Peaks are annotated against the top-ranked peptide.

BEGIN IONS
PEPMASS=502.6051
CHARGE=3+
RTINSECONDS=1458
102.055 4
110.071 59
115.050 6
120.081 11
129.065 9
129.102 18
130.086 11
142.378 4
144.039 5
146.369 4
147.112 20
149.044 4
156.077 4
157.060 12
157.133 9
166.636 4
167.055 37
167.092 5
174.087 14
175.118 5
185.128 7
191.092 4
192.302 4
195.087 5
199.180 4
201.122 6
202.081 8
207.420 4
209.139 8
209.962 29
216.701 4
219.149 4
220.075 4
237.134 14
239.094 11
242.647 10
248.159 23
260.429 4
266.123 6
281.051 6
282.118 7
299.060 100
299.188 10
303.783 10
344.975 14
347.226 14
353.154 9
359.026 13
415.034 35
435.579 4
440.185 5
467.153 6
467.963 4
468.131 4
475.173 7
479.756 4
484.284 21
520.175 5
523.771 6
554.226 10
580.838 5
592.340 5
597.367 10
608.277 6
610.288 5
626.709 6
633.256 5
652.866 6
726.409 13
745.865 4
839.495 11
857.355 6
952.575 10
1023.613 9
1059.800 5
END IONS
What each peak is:
- 147.112: y1 +K
- 248.159: y2 +T
- 347.226: y3 +V
- 484.284: y4 +H
- 242.647: y4²⁺
- 597.367: y5 +I
- 299.188: y5²⁺
- 726.409: y6 +E
- 839.495: y7 +L
- 952.575: y8 +I
- 1023.613: y9 +A
- 580.838: y10²⁺ +H
- 652.866: y12²⁺ +SG
- 435.579: y12³⁺
- 202.081: b2 +NS
- 554.226: b6
- 129.102: y1-H2O
- 130.086: y1-NH3
- 174.087: a2
- 266.123: internal GHA
- 282.118: internal SGH
- 353.154: internal SGHA
- 102.055: immonium E
- 110.071: immonium H
Sequence: NSSGHAILEIHVTK
Assignment confidence: confident
Alternatives: n/a
Theoretical neutral mass: 1504.7998 Da
Precursor mass error: -4.2 ppm
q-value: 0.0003
Neutral mass: 1504.793 Da
Peptide ends: one end was not made by the enzyme
Residues whose order the peaks leave open: N1-S2, S3-G4

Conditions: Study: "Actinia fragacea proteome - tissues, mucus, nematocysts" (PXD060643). Source organism: Actinia fragacea. Cleavage enzyme: trypsin. Run on Q Exactive HF, fragmented with HCD.